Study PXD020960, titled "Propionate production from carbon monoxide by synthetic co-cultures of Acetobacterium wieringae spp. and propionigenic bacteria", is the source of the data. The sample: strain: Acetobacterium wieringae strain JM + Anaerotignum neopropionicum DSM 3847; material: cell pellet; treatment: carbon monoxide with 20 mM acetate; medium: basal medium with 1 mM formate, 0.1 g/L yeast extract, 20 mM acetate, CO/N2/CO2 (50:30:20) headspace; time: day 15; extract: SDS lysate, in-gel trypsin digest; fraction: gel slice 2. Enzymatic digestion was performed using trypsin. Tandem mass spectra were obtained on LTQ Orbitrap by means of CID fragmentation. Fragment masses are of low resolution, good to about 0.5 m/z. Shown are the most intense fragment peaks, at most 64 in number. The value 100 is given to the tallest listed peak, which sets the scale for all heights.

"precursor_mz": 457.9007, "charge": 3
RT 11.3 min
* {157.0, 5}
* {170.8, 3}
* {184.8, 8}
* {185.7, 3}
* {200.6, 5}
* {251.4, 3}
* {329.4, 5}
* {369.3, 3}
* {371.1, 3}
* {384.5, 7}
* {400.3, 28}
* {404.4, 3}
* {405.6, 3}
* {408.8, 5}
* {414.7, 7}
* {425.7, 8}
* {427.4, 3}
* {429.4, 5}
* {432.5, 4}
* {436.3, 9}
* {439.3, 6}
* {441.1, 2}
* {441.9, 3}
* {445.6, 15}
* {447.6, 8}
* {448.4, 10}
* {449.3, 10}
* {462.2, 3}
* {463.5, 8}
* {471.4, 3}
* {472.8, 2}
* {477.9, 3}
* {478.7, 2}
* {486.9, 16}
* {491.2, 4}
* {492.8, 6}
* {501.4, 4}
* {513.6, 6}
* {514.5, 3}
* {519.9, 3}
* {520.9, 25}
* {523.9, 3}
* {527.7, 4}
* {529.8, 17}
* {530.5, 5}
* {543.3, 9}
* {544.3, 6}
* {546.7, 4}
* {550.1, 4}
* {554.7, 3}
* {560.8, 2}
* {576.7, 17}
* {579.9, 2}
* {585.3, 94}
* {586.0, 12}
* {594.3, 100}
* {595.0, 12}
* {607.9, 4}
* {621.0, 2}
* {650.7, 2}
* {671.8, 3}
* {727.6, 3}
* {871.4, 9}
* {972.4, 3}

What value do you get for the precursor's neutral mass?
1370.680 Da [(m/z − 1.00728) × 3].

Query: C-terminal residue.
Arginine, written R.

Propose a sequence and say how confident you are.
1) ALEDGGKEATPQR | 99%

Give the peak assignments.
y11^2+ at 594.3, y11-H2O^2+ at 585.3, y3 at 400.3, y10-H2O^2+ at 520.9, y10^2+ at 529.8, b10^2+ at 486.9, b6 at 543.3, b9 at 871.4, b9^2+ at 436.3, y9-H2O^2+ at 463.5, b4 at 429.4, y4 at 501.4

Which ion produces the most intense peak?
What appears at m/z 594.3 is y11^2+, namely the last 11 residues (EDGGKEATPQR), charge 2+.

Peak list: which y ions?
y3, y4, y10 and y11.

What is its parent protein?
High-affinity zinc uptake system binding-protein ZnuA (znuA, A0A136WEP6, Anaerotignum neopropionicum), residues 217 to 229.